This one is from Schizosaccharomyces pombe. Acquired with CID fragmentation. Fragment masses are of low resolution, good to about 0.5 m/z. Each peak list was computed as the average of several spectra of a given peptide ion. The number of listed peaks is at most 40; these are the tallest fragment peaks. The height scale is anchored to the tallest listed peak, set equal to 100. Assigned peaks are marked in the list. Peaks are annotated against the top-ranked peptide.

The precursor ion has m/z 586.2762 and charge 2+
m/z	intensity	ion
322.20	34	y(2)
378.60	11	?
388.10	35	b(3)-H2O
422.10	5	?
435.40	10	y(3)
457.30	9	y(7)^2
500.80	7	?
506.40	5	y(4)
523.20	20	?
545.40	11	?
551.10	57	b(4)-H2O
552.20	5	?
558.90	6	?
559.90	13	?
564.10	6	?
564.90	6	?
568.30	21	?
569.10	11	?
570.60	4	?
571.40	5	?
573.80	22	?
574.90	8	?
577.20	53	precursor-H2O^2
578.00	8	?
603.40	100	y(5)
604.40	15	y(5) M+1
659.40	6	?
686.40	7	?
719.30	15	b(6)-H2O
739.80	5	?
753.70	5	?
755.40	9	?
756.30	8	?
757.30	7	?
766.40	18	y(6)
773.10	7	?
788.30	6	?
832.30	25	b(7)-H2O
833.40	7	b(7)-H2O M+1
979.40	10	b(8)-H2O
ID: EEM[Oxidation]YPALFR - firm, 99%
Modifications: oxidation on M3
Monoisotopic mass: 1170.5379 Da
Intensity explained: 63%
Backbone bonds with an ion: 6 of 8
From protein: Phosphatidylinositol 4-kinase stt4 (stt4, Q9USR3)
Position in protein: 624-632